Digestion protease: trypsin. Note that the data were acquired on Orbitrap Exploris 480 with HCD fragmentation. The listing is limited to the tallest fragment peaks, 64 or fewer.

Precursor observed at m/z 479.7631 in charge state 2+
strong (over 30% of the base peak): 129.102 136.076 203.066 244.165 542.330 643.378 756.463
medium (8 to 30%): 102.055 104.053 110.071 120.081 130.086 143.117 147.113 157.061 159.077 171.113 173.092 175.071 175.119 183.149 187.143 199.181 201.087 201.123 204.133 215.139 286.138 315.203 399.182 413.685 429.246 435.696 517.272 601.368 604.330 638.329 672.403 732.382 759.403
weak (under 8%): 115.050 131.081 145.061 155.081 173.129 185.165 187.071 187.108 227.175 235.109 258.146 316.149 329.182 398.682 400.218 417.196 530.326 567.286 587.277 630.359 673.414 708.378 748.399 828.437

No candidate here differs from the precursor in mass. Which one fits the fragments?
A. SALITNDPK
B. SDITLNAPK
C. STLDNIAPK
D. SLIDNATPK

Answer: B
b and y ions matched in the spectrum: 3 for A, 10 for B, 6 for C and 3 for D.

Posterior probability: 99%
Assigned peaks:
147.113,y1
244.165,y2
315.203,y3
429.246,y4
542.330,y5
643.378,y6
756.463,y7
203.066,b2
316.149,b3
417.196,b4
129.102,y1-H2O
130.086,y1-NH3
399.182,b4-H2O
175.071,a2
329.182,internal TLN
400.218,internal TLNA